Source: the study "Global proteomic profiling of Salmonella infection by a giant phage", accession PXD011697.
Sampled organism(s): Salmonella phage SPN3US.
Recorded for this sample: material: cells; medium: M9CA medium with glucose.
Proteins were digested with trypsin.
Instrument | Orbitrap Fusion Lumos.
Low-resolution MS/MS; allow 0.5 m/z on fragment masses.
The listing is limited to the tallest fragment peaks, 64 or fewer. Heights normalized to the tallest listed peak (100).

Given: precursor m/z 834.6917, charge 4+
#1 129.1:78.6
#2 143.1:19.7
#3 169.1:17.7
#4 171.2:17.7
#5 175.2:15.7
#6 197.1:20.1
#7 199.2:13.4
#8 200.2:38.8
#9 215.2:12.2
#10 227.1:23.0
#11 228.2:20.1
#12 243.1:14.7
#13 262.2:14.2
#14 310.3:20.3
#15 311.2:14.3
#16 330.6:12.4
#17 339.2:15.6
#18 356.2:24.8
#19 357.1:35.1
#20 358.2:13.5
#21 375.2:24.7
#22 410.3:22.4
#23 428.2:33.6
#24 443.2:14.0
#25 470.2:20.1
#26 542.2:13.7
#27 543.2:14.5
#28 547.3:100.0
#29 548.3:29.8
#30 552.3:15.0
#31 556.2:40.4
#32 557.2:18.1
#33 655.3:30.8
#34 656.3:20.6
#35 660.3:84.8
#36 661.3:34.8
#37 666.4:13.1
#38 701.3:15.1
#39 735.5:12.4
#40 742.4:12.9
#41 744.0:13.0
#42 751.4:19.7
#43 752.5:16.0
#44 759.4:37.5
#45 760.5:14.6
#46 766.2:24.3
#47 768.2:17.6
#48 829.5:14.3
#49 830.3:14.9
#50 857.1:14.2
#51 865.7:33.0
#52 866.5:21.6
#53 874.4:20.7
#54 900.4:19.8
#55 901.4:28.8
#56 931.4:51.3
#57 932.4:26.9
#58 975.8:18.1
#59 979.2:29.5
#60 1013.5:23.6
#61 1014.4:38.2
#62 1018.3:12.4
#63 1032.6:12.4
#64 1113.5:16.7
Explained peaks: 175.2 [y1], 262.2 [y2], 375.2 [y3], 547.3 [y5], 660.3 [y6], 330.6 [y6++], 759.4 [y7], 874.4 [y8], 931.4 [y9], 1032.6 [y10], 200.2 [b2], 751.4 [b7], 548.3 [y5 isotope], 661.3 [y6 isotope], 760.5 [y7 isotope], 932.4 [y9 isotope]
Ranked matches:
1. AKPVLLEPIMK[Carbamidomethyl]VEVETPEENTGDVIGDLSR [tentative]
2. AK[Carbamidomethyl]PVLLEPIMKVEVETPEENTGDVIGDLSR [doubtful]